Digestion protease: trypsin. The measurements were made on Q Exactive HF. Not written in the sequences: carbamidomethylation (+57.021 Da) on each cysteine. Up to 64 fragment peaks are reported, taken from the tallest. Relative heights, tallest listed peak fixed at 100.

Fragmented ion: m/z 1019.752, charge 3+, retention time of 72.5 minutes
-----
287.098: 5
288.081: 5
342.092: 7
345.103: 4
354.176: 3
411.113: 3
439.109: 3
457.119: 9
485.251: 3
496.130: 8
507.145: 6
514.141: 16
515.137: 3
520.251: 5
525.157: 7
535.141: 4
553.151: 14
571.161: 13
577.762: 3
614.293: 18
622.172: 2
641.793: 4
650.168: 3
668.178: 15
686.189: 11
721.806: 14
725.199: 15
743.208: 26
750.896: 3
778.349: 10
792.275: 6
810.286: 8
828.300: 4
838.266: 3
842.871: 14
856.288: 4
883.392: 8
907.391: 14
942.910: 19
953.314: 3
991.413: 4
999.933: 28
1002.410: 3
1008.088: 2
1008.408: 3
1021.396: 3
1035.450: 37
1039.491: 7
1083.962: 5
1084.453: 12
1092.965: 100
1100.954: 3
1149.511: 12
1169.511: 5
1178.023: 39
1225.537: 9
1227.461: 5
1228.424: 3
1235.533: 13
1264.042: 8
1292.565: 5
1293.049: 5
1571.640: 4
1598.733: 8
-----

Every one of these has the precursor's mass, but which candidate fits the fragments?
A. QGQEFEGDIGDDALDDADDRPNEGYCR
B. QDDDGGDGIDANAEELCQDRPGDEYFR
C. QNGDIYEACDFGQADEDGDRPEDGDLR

(B)

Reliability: 99%
Fragment ions:
287.098,int GGDG
288.081,int DDG
342.092,b3-NH3
345.103,int DDGG
457.119,b4-NH3
485.251,y3
514.141,b5-NH3
520.251,y8(2+)
571.161,b6-NH3
577.762,y9(2+)
614.293,y4
641.793,y10(2+)
686.189,b7-NH3
721.806,y11(2+)
743.208,b8-NH3
778.349,y12(2+)
842.871,y13(2+)
856.288,b9-NH3
883.392,y7
907.391,y14(2+)
942.910,y15(2+)
991.413,y16-NH3(2+)
999.933,y16(2+)
1035.450,y17(2+)
1039.491,y8
1083.962,y18-H2O(2+)
1084.453,y18-NH3(2+)
1092.965,y18(2+)
1149.511,y19(2+)
1169.511,y20-NH3(2+)
1178.023,y20(2+)
1235.533,y21(2+)
1264.042,y22(2+)
1292.565,y23(2+)